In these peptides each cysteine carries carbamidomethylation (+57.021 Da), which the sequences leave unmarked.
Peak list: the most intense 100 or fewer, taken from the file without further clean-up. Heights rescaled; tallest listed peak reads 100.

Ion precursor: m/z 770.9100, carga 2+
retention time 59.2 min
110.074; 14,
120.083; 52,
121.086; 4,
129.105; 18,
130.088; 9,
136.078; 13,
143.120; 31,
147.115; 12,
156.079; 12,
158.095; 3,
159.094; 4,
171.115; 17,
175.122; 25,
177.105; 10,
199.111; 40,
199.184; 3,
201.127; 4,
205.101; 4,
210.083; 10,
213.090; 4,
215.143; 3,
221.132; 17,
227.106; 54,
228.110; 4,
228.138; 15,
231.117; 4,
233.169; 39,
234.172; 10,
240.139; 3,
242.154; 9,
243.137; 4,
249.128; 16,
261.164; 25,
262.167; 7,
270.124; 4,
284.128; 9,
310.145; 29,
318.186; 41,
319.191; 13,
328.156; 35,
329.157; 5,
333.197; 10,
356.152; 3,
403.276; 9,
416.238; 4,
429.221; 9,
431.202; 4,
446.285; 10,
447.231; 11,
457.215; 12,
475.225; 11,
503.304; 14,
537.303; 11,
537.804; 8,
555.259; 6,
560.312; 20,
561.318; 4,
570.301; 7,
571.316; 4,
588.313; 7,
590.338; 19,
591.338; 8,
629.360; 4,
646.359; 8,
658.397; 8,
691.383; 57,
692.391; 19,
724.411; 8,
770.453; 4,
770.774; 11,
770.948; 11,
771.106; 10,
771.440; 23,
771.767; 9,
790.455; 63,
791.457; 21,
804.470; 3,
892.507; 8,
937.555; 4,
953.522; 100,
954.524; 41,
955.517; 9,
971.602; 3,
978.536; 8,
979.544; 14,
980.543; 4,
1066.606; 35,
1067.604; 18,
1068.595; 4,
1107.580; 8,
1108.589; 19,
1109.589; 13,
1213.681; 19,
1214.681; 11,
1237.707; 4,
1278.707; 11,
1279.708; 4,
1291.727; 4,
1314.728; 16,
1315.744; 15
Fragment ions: 175.122 (y1 +R), 503.304 (y5), 590.338 (y6 +S), 691.383 (y7 +T), 790.455 (y8 +V), 953.522 (y9 +Y), 1066.606 (y10 +L), 1213.681 (y11 +F), 1314.728 (y12 +T), 227.106 (b2 +PE), 328.156 (b3 +T), 475.225 (b4 +F), 588.313 (b5 +L), 158.095 (y1-NH3), 310.145 (b3-H2O), 457.215 (b4-H2O), 570.301 (b5-H2O), 199.111 (a2), 447.231 (a4), 143.120 (GI-CO internal), 171.115 (GI internal), 201.127 (VT internal), 221.132 (TF-CO internal), 231.117 (TF-H2O internal), 233.169 (FL-CO internal), 242.154 (AGI internal), 249.128 (TF internal), 261.164 (FL internal), 120.083 (immonium F), 136.078 (immonium Y), 121.086 (immonium F+i), 228.110 (b2+i), 234.172 (FL-CO internal+i), 262.167 (FL internal+i), 329.157 (b3+i), 591.338 (y6+i), 692.391 (y7+i), 791.457 (y8+i), 954.524 (y9+i), 1067.604 (y10+i), 1214.681 (y11+i)
Ranked matches: {"PETFLYVTSSAGIR": 0.99}
Elemental formula: C70H109N17O22
Calculated mass: 1539.7933 Da
Mass error: +7.9 ppm
Intensity explained: 64%
Organism: Homo sapiens
Measured neutral mass: 1539.805 Da

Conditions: The analysed material came from Homo sapiens. The data were collected using HCD fragmentation.